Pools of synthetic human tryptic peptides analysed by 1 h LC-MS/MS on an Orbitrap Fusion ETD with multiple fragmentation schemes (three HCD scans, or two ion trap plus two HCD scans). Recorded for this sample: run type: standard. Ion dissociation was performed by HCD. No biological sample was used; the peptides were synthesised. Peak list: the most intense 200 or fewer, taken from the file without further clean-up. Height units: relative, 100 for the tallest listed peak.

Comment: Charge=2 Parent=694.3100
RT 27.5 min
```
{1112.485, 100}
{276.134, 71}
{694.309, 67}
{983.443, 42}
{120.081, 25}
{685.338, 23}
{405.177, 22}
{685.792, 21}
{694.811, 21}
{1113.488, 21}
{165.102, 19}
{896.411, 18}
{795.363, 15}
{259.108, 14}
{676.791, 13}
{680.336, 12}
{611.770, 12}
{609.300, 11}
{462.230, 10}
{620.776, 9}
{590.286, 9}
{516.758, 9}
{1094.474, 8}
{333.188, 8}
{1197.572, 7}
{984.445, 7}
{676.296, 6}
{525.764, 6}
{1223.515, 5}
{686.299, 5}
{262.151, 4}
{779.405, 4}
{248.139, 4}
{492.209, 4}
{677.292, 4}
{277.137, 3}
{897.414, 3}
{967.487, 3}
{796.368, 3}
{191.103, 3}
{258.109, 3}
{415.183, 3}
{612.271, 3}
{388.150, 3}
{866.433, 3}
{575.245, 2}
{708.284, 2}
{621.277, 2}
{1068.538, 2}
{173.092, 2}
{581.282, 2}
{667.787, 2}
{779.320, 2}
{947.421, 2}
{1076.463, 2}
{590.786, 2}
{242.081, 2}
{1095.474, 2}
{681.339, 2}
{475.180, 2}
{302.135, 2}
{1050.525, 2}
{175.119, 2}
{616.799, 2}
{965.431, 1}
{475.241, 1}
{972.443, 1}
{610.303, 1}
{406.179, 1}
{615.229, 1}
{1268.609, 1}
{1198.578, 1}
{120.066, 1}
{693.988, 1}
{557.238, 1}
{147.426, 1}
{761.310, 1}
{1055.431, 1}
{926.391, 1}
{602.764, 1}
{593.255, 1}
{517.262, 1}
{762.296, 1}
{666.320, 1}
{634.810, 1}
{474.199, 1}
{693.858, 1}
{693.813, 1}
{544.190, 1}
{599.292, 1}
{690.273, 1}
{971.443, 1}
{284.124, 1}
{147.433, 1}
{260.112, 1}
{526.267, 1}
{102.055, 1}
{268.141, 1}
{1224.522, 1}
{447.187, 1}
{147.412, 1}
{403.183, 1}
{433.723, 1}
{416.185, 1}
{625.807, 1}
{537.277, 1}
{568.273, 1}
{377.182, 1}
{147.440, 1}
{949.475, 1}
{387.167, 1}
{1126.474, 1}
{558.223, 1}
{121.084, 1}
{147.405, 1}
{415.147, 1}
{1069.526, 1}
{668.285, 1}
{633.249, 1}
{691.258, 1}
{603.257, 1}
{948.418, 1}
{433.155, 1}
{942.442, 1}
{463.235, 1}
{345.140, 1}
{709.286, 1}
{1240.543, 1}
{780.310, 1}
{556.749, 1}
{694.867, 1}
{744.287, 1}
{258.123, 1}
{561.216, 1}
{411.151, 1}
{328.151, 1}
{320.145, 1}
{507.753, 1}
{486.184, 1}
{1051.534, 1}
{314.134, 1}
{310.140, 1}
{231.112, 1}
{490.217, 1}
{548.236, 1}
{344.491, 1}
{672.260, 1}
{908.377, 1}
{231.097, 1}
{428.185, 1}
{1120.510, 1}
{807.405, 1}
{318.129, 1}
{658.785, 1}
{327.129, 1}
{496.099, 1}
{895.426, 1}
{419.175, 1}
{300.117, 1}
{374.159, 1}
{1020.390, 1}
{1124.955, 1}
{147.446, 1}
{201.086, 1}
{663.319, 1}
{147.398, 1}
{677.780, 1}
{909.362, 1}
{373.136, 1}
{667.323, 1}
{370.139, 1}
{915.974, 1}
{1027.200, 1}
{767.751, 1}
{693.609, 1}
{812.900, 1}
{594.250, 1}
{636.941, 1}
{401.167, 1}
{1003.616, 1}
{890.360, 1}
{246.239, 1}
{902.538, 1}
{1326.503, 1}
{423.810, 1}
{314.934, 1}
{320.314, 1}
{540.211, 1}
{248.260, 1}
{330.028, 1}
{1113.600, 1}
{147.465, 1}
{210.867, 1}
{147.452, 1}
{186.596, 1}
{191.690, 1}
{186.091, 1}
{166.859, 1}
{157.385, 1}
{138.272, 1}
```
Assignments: 102.055 imm(E); 120.081 imm(F); 121.084 imm(F) 13C; 173.092 int(EA-CO); 175.119 y1; 201.086 int(EA); 248.139 a2; 258.109 int(QE); 258.123 b2-H2O; 259.108 b2-NH3; 260.112 b2-NH3 13C; 262.151 y2; 276.134 b2; 277.137 b2 13C; 300.117 int(EST-H2O); 318.129 int(EST); 327.129 int(QES-H2O); 333.188 y3; 345.140 int(QES); 377.182 a3; 387.167 b3-H2O; 388.150 b3-NH3; 405.177 b3; 406.179 b3 13C; 433.155 int(ESTD); 462.230 y4; 463.235 y4 13C; 474.199 b4-H2O; 475.180 b4-NH3; 492.209 b4; 548.236 y10-NH3²⁺; 556.749 y10²⁺; 575.245 b5-H2O; 593.255 b5; 609.300 y5; 610.303 y5 13C; 611.770 y11-H2O²⁺; 612.271 y11-H2O²⁺ 13C; 620.776 y11²⁺; 621.277 y11²⁺ 13C; 680.336 y6; 681.339 y6 13C; 685.792 precursor-NH3²⁺; 686.299 precursor-NH3²⁺ 13C; 690.273 b6-H2O; 691.258 b6-NH3; 694.309 precursor²⁺; 694.811 precursor²⁺ 13C; 708.284 b6; 709.286 b6 13C; 761.310 b7-H2O; 762.296 b7-NH3; 779.320 b7; 795.363 y7; 796.368 y7 13C; 896.411 y8; 897.414 y8 13C; 908.377 b8-H2O; 909.362 b8-NH3; 926.391 b8; 965.431 y9-H2O; 983.443 y9; 984.445 y9 13C; 1055.431 b9; 1094.474 y10-H2O; 1095.474 y10-H2O 13C; 1112.485 y10; 1113.488 y10 13C; 1126.474 b10; 1223.515 y11-NH3; 1224.522 y11-NH3 13C; 1240.543 y11
Candidate peptides:
* FQESTDAFEASR | near certain
Modified residues: none
Molecular formula: C59H86N16O23
Bond coverage: 11 of 11
Order not shown by the fragments: none